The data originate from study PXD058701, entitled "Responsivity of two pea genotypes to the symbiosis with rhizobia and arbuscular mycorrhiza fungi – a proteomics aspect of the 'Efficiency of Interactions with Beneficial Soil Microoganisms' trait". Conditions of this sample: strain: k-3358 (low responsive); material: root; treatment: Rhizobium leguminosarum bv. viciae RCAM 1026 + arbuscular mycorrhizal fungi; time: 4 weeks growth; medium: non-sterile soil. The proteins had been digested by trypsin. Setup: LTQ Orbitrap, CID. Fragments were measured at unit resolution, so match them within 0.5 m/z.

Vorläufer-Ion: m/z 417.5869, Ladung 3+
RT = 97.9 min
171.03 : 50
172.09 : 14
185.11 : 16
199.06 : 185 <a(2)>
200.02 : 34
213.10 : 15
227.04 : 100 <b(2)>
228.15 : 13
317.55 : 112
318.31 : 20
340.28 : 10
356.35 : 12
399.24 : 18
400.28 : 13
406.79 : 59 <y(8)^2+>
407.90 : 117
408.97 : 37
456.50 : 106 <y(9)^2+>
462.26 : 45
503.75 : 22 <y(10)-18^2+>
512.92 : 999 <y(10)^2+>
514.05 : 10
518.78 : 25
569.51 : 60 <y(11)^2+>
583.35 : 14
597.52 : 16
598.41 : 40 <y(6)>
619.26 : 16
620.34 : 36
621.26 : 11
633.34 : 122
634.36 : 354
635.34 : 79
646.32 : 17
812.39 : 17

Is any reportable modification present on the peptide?
The answer is no.

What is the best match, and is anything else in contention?
LLLVTLGEHGAK (high)

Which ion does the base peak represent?
m/z: 512.92 | Ion: y(10)^2+ | Description: the last 10 residues (LVTLGEHGAK), charge 2+

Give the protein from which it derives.
fructokinase (KIW84_057973, A0A9D4X4P7, Pisum sativum), residues 234 to 245.

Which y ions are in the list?
y6, y8, y9, y10 and y11.